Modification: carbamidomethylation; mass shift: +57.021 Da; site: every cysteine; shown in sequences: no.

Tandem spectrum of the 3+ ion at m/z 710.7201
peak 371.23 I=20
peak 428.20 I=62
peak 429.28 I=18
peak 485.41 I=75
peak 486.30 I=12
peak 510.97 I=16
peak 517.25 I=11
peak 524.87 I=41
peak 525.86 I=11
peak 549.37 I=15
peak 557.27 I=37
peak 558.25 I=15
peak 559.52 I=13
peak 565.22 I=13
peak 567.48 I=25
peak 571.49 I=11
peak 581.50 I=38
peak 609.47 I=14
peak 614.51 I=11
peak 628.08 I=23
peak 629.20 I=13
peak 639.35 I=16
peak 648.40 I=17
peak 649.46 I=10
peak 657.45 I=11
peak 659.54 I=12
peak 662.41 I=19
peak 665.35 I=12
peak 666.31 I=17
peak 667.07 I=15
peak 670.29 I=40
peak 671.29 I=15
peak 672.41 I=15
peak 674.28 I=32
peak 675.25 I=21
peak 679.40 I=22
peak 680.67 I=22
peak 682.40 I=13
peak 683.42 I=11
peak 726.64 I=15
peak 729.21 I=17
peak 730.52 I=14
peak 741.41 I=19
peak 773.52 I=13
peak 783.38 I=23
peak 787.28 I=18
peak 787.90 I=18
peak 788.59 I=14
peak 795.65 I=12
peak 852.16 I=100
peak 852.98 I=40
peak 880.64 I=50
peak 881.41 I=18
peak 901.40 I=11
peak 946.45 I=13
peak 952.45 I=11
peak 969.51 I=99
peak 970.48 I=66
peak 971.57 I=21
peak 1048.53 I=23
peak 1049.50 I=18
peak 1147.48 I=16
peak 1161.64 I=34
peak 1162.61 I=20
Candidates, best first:
#1 DKVM(+15.99)AIVQFLPMALEGPVR	99%
Modifications: oxidation on M4
Calculated monoisotopic mass: 2129.1377 Da
Backbone bonds with an ion: 10 of 18
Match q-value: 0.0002
Protein match: Gim5A protein (TCDM_00118, V5BTC6)
Residues: 16-34
Species: Trypanosoma cruzi
Neutral mass: 2129.138 Da
Order not fixed by the main ion series: D1-I6, P11-M12, P17-R19
Peak assignments: 371.23 [y3 +PVR]; 428.20 [y4 +G]; 557.27 [y5 +E]; 670.29 [y6 +L]; 741.41 [y7 +A]; 969.51 [y9 +PM]; 485.41 [y9++]; 679.40 [y12++ +QFL]; 729.21 [y13++ +V]; 674.28 [b6]; 901.40 [b8 +VQ]; 1048.53 [b9 +F]; 524.87 [b9++]; 1161.64 [b10 +L]; 581.50 [b10++]; 787.90 [b14++]; 852.16 [b15++ +E]; 880.64 [b16++ +G]; 429.28 [y4 iso1]; 558.25 [y5 iso1]; 671.29 [y6 iso1]; 970.48 [y9 iso1]; 1049.50 [b9 iso1]; 1162.61 [b10 iso1]

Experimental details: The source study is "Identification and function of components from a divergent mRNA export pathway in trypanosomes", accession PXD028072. The sample was prepared from Trypanosoma cruzi Dm28c. Experimental condition: strain: Dm28c; genotype: wild type. Digestion: trypsin. MS used: LTQ Orbitrap XL ETD. Fragment m/z values are accurate only to about 0.5.